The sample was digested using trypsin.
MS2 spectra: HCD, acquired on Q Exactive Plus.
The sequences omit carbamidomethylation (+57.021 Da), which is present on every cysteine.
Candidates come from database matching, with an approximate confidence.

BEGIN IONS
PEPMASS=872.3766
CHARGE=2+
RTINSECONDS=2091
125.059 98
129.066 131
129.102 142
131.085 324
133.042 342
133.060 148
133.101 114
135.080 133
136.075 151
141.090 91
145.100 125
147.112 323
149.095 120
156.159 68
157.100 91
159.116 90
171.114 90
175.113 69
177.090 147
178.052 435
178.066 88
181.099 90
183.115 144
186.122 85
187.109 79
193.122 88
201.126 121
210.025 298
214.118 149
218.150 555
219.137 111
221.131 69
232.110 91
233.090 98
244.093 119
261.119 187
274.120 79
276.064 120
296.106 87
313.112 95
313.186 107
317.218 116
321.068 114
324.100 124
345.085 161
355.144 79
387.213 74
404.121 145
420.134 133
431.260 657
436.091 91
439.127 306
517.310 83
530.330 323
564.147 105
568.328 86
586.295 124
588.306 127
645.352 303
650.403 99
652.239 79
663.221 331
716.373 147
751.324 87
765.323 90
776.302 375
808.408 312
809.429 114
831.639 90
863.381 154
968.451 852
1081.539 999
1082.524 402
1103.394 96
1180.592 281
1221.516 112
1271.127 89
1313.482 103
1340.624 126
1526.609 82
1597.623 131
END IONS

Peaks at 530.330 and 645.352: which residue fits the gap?
It works out to 115.022, which fits aspartate (D) (residue mass 115.027).

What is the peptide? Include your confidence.
GADCCVLCYDVNVAK
Match probability: 0.99

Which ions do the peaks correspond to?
{"b2": 129.066, "y1-H2O": 129.102, "imm(C(cam))": 133.042, "imm(Y)": 136.075, "y1": 147.112, "int VA": 171.114, "int VN-CO": 186.122, "y2-NH3": 201.126, "int VN": 214.118, "y2": 218.150, "b3": 244.093, "int LC": 274.120, "int DC": 276.064, "int CY-CO": 296.106, "int VNV": 313.186, "y3": 317.218, "int CC": 321.068, "int CY": 324.100, "b4": 404.121, "int CCV": 420.134, "y4": 431.260, "int DCC": 436.091, "int CYD": 439.127, "y5": 530.330, "b5": 564.147, "y6": 645.352, "b6": 663.221, "b7": 776.302, "y7": 808.408, "precursor-H2O(2+)": 863.381, "y8": 968.451, "y9": 1081.539, "y10": 1180.592, "b11": 1313.482, "y11": 1340.624, "b13": 1526.609, "b14": 1597.623}

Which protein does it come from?
Ras-related protein Rab-7a (rab7A, P36411), residues 80 to 94.

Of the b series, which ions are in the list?
b2, b3, b4, b5, b6, b7, b11, b13 and b14.

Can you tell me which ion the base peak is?
m/z 1081.539 is assigned as y9, that is, the last 9 residues (LCYDVNVAK), charge 1+.